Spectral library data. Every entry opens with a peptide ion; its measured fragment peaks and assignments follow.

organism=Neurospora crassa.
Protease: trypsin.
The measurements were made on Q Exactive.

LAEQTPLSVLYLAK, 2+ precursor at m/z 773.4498
101.072 235 immonium Q
102.056 213 immonium E
110.072 136
120.081 402
129.067 263
129.103 389 y1-H2O
130.087 198 y1-NH3
136.076 438 immonium Y
147.077 172
147.113 368 y1
157.134 796 a2
159.092 133
173.092 142
175.120 220
183.149 291
184.074 371
185.093 144
185.129 999 b2
201.087 405
202.083 192
211.145 290
212.103 541
213.087 207
213.160 113
215.140 127
218.151 408 y2
230.114 198
240.099 672
241.082 109
258.109 299
272.176 298
277.156 246
280.167 242 int(PLS-H2O)
282.182 111
298.176 252 int(PLS)
300.170 133
314.170 276 b3
323.134 127
324.117 195
325.188 163
329.148 212 int(AEQ)
331.198 138
331.235 299 y3
341.147 280
369.251 129
379.236 328
397.249 187 y7++
412.184 154
445.245 169
494.297 397 y4
510.330 251 int(PLSVL)
558.328 163
604.305 135
607.383 364 y5
655.382 137
659.376 118
673.395 270 int(PLSVLY)
756.427 109
793.483 284 y7
917.436 471
1003.624 905 y9
1034.547 294
1104.672 231 y10
1248.607 134
Reliability: almost certain